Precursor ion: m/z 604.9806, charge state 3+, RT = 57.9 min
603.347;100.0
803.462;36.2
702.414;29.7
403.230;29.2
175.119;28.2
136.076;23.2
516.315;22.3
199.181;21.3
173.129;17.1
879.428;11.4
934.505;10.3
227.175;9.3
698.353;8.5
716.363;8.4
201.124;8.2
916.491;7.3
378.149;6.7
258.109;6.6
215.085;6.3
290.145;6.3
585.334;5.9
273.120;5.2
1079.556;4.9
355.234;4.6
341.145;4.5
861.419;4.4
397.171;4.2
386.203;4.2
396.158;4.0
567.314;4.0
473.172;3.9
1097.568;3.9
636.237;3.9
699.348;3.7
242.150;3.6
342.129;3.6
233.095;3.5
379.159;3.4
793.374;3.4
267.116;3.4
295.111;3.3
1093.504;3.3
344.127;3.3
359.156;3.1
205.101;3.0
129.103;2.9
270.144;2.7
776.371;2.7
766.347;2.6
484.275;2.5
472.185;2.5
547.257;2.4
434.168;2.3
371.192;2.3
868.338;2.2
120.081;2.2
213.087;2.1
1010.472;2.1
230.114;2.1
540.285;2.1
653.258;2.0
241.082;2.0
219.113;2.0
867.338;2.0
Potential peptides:
- LLQETMYMTVSIIDR 99%
Modifications: none | Matched intensity: 87% | Cleavages seen: 12 of 14 | Protein: G2/mitotic-specific cyclin-B1 (CCNB1, P14635) | Residues: 218-232 | Observed mass: 1811.920 Da
Explained peaks:
136.076  immonium Y
173.129  TV-CO internal
175.119  y1
199.181  a2
201.124  TV internal
205.101  TM-CO internal
215.085  TM-H2O internal
227.175  b2
230.114  QE-CO internal
233.095  TM internal
242.150  LQ internal
258.109  QE internal
267.116  MY-CO internal
273.120  y2-NH3
290.145  y2
295.111  MY internal
341.145  QET-H2O internal
355.234  b3
359.156  QET internal
371.192  LQE internal
378.149  TMY-H2O internal
386.203  y3-NH3
396.158  TMY internal
403.230  y3
484.275  b4
516.315  y4
540.285  y9-H2O++
567.314  b5-H2O
603.347  y5
698.353  b6-H2O
702.414  y6
716.363  b6
803.462  y7
861.419  b7-H2O
879.428  b7
916.491  y8-H2O
934.505  y8
1010.472  b8
1079.556  y9-H2O
1093.504  b9-H2O
1097.568  y9

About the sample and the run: Organism of origin: Homo sapiens. The digesting enzyme was trypsin. The method of fragmentation was HCD.